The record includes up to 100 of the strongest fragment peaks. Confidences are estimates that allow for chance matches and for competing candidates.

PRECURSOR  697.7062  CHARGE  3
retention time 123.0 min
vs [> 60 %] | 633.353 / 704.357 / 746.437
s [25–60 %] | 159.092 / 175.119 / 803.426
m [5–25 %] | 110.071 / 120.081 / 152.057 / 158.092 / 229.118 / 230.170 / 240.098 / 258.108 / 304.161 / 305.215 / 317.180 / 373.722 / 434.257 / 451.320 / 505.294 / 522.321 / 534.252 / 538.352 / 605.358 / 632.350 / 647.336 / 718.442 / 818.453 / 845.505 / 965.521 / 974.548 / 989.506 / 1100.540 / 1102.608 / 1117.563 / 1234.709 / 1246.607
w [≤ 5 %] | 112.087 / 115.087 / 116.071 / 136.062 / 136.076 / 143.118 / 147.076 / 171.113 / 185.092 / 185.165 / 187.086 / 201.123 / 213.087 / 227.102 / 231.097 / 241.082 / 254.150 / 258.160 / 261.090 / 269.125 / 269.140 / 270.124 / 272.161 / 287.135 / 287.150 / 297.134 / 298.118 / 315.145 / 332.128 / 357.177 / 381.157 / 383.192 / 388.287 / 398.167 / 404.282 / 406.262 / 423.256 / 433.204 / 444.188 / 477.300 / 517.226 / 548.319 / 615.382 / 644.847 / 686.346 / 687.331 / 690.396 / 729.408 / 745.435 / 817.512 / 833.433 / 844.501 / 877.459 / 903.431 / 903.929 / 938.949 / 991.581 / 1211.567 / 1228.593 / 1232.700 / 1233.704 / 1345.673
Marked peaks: 175.119 y1 | 304.161 y2 | 433.204 y3 | 534.252 y4 | 647.336 y5 | 704.357 y6 | 803.426 y7 | 989.506 y8 | 1117.563 y9 | 1246.607 y10 | 1345.673 y11 | 434.257 b1 | 505.294 b2 | 633.353 b3 | 746.437 b4 | 845.505 b5 | 974.548 b6 | 1102.608 b7 | 158.092 y1-NH3 | 287.135 y2-NH3 | 517.226 y4-NH3 | 686.346 y6-H2O | 687.331 y6-NH3 | 1100.540 y9-NH3 | 1228.593 y10-H2O | 729.408 b4-NH3 | 406.262 a1 | 477.300 a2 | 605.358 a3 | 718.442 a4 | 817.512 a5 | 143.118 internal-GL-CO | 171.113 internal-GL | 201.123 internal-VE-CO | 213.087 internal-TE-H2O | 229.118 internal-VE | 231.097 internal-TE | 240.098 internal-EQ-H2O | 254.150 internal-GLT-H2O | 258.108 internal-EQ | 272.161 internal-GLT | 287.150 internal-QW-CO | 315.145 internal-QW | 357.177 internal-VEQ | 444.188 internal-EQW | 112.087 imm. R-NH3 | 159.092 imm. W | 305.215 whole tag
Best hit: [TMTpro]-EAQLVEQWVGLTEER
Match confidence: firm, 99%
Chemical formula: C86[13C]7H148N22[15N]2O30
Protein match: Kinesin-like protein KIF13A (KIF13A, Q9H1H9)
Protein positions: 1130-1144
Protein's organism: Homo sapiens

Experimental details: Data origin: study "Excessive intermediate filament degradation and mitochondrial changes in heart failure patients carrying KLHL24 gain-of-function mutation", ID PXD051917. Derived from Homo sapiens. Digestion enzyme: trypsin. Spectra were recorded on Orbitrap Exploris 480 using HCD fragmentation.